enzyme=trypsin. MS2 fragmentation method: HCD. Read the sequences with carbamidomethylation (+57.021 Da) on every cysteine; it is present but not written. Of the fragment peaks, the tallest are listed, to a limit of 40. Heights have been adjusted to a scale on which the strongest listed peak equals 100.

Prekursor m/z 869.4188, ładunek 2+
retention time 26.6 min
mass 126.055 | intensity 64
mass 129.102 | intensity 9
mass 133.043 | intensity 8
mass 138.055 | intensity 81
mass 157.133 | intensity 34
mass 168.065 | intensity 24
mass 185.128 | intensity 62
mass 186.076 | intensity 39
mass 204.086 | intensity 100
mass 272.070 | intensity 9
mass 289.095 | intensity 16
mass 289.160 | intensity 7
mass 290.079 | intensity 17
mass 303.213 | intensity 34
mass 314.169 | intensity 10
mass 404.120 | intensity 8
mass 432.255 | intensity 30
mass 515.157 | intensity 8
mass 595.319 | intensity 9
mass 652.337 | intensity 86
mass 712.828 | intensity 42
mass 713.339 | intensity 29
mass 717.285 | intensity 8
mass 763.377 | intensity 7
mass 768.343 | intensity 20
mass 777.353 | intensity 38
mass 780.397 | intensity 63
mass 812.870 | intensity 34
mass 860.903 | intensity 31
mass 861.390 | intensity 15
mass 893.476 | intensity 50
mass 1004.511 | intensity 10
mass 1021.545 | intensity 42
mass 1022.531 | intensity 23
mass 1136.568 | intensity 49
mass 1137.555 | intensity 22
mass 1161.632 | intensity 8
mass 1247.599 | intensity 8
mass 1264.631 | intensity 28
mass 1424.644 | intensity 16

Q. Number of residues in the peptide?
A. 14 residues.

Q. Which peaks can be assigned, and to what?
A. 652.34 [y5]; 780.40 [y6]; 185.13 [b2]; 893.48 [y7]; 1136.57 [y9]; 712.83 [y11++]; 1021.55 [y8]; 777.35 [y12++]; 812.87 [y13++]; 157.13 [a2]; 303.21 [y2]; 860.90 [parent-NH3++]; 432.26 [y3]; 1264.63 [y10]; 768.34 [y12-H2O++]; 290.08 [EC internal]; 289.10 [CQ internal]; 1424.64 [y11]; 1004.51 [y8-NH3]; 314.17 [b3]; 272.07 [EC-H2O internal]; 129.10 [y1-H2O]; 595.32 [y4]; 404.12 [CQD internal]; 133.04 [imm. C(cam)]; 1247.60 [y10-NH3]; 717.29 [b6]; 763.38 [y6-NH3]

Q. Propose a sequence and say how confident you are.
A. LAECQDQLQGYERK
ID confidence: confident, 99%

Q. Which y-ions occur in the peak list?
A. y2, y3, y4, y5, y6, y7, y8, y9, y10, y11, y12 and y13.

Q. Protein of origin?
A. Outer dense fiber protein 2 (ODF2, Q5BJF6), residues 610 to 623.

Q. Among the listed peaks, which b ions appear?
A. b2, b3 and b6.